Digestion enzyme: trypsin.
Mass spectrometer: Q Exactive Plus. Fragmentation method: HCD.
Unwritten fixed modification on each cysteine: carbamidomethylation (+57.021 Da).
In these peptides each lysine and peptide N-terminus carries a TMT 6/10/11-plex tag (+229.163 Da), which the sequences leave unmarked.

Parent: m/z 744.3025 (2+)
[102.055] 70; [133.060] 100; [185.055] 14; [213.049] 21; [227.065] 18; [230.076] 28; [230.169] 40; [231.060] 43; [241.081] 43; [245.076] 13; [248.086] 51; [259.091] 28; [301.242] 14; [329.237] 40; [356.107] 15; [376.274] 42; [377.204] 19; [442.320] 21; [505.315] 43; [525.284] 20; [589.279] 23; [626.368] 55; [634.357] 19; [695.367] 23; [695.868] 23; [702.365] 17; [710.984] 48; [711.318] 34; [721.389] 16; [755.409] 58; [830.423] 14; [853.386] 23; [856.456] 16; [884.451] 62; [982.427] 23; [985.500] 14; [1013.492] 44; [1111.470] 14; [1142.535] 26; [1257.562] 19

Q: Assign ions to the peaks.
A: 102.055 imm. E, 133.060 y1, 227.065 internal-DE-H2O, 230.076 y2-H2O, 230.169 tag ion, 231.060 y2-NH3, 241.081 internal-EE-H2O, 245.076 internal-DE, 248.086 y2, 259.091 internal-EE, 301.242 a1, 329.237 b1, 442.320 b2, 626.368 b4-H3PO4, 755.409 b5-H3PO4, 853.386 b5, 884.451 b6-H3PO4, 982.427 b6, 1013.492 b7-H3PO4, 1111.470 b7, 1142.535 b8-H3PO4, 1257.562 b9-H3PO4

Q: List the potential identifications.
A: VLS[+79.9663]DEEEEDN [firm, 99%]